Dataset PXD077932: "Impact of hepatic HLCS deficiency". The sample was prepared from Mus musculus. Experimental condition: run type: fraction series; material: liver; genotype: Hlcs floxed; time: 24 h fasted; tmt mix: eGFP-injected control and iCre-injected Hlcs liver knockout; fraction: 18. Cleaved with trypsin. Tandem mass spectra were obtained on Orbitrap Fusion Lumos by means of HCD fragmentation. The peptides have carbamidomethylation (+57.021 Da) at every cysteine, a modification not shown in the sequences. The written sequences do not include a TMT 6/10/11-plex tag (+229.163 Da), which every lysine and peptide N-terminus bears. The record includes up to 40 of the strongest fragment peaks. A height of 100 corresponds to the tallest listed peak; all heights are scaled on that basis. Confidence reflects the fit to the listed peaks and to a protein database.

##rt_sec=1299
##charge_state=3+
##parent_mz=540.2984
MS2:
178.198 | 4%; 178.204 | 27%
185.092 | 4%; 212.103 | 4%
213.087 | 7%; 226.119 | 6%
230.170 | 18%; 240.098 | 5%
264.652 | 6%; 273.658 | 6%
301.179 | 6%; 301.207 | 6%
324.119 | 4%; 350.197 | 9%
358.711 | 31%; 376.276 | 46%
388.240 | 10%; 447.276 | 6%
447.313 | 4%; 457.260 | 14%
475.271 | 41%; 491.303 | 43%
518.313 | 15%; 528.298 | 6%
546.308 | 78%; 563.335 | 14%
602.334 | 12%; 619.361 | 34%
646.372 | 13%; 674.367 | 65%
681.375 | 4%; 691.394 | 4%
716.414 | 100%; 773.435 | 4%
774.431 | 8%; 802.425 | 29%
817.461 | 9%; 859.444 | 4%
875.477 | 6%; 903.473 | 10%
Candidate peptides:
- ASSAQQTPQDK (99%)
Modified residues: only the fixed ones
Formula: C62[13C]8H117N17[15N]2O24
Monoisotopic mass: 1617.8728 Da
Mass error: +0.4 ppm
Protein match: Molybdenum cofactor sulfurase (Mocos, Q14CH1)
Position in protein: 548-558
Taxon: Mus musculus
Neutral mass: 1617.873 Da
Order not shown by the fragments: none
Peak labels: {"internal PQ": 226.119, "tag ion": 230.170, "y3-H2O 2+": 301.179, "b1": 301.207, "y4-NH3 2+": 350.197, "y4 2+": 358.711, "y1": 376.276, "b2": 388.240, "a3": 447.276, "b3-H2O": 457.260, "b3": 475.271, "y2": 491.303, "a4": 518.313, "b4-H2O": 528.298, "b4": 546.308, "y3-NH3": 602.334, "y3": 619.361, "a5": 646.372, "b5": 674.367, "y4": 716.414, "a6": 774.431, "b6": 802.425, "y5": 817.461, "a7": 875.477, "b7": 903.473}